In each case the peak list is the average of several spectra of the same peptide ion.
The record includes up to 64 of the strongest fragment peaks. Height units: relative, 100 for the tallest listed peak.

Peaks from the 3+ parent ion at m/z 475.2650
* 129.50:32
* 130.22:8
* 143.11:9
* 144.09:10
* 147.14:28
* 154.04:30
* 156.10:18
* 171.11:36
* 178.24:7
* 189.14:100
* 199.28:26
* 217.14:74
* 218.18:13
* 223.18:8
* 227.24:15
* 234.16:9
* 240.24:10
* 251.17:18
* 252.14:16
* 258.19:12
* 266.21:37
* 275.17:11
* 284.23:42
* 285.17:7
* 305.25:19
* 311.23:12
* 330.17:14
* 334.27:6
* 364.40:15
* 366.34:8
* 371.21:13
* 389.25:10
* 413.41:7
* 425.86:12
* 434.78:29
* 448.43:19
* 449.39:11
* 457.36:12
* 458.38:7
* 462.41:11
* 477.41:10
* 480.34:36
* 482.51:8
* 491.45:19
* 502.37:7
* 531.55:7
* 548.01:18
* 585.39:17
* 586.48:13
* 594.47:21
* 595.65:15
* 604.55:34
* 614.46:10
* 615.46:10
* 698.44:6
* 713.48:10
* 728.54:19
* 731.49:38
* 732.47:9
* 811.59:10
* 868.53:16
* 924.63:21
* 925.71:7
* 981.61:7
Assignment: SELLLHHNPVHK, 0.99
Monoisotopic mass: 1422.7732 Da
Matched intensity: 47%
Residues whose order the peaks leave open: S1-E2, P9-V10
Peak identities: y1+ +K (147.14), y2+ +H (284.23), y4+ +PV (480.34), y5+ +N (594.47), y6+ +H (731.49), y7+ +H (868.53), y7++ (434.78), y8+ +L (981.61), y8++ (491.45), y9++ +L (548.01), y10++ +L (604.55), b2+ +SE (217.14), b3+ +L (330.17), y1-NH3+ (130.22), y2-H2O+ (266.21), y8-H2O++ (482.51), a2+ (189.14), y6++ or y3-NH3+ (366.34), y6+ isotope (732.47)

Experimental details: The specimen is from Zea mays. MS2 fragmentation method: HCD. Fragment masses are of low resolution, good to about 0.5 m/z.